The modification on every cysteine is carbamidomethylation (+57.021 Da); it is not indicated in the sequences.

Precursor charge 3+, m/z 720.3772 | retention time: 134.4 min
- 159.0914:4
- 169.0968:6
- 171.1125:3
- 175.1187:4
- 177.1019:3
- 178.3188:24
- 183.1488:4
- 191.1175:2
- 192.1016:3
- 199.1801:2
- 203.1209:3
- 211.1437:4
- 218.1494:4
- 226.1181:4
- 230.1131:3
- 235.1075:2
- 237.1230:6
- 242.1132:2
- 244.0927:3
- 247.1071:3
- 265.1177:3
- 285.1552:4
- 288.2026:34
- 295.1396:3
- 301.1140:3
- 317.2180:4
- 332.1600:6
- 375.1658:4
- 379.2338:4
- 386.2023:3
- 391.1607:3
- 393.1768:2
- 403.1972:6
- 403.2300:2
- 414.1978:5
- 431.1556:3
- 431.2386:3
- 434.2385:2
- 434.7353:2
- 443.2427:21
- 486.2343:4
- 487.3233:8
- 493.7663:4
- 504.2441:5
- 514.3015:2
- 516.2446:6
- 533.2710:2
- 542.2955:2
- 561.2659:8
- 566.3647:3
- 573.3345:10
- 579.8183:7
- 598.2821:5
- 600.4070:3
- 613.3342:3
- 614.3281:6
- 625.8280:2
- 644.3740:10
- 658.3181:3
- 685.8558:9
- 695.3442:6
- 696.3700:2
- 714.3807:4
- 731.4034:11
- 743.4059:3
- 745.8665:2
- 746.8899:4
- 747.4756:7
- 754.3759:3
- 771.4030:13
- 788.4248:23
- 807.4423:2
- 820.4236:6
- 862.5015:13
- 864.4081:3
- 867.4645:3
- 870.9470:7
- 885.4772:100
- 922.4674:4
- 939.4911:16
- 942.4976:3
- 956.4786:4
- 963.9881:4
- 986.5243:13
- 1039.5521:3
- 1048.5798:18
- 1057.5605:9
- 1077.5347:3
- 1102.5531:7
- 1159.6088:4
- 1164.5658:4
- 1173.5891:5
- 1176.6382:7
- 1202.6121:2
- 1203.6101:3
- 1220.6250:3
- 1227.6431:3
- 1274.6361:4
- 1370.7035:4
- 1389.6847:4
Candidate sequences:
1. IGNEFPLPAYATPGSAGLDLR: almost certain
Modified residues: none
Formula: C98H151N25O30
Monoisotopic mass: 2158.1059 Da
Precursor mass error: +1.8 ppm
Share of listed intensity explained: 63%
Bonds covered: 17 of 20
Observed mass: 2158.110 Da
What each peak is:
175.12	y1
288.20	y2
403.23	y3
573.33	y5
644.37	y6
731.40	y7
788.42	y8
885.48	y9
443.24	y9(2+)
986.52	y10
493.77	y10(2+)
1057.56	y11
1220.63	y12
171.11	b2
285.16	b3
414.20	b4
561.27	b5
658.32	b6
771.40	b7
939.49	b9
1102.55	b10
1173.59	b11
1274.64	b12
386.20	y3-NH3
867.46	y9-H2O
434.24	y9-H2O(2+)
1039.55	y11-H2O
1202.61	y12-H2O
1370.70	y14-H2O
685.86	y14-H2O(2+)
754.38	b7-NH3
922.47	b9-NH3
533.27	a5
743.41	a7
169.10	int(PA)
183.15	int(PL-CO)
211.14	int(PL)
235.11	int(AY)
242.11	int(PGS)
244.09	int(NE)
301.11	int(GNE)
332.16	int(PAY)
379.23	int(PLPA)
391.16	int(NEF)
403.20	int(PAYA)
504.24	int(PAYAT)
542.30	int(PLPAY)
613.33	int(PLPAYA)
1203.61	y12-H2O+i

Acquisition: Sample details: organism: Homo sapiens; method: Orbitrap Fusion Lumos, trypsin digest, EThcD. Protein cleavage by trypsin. How were the ions fragmented? By HCD.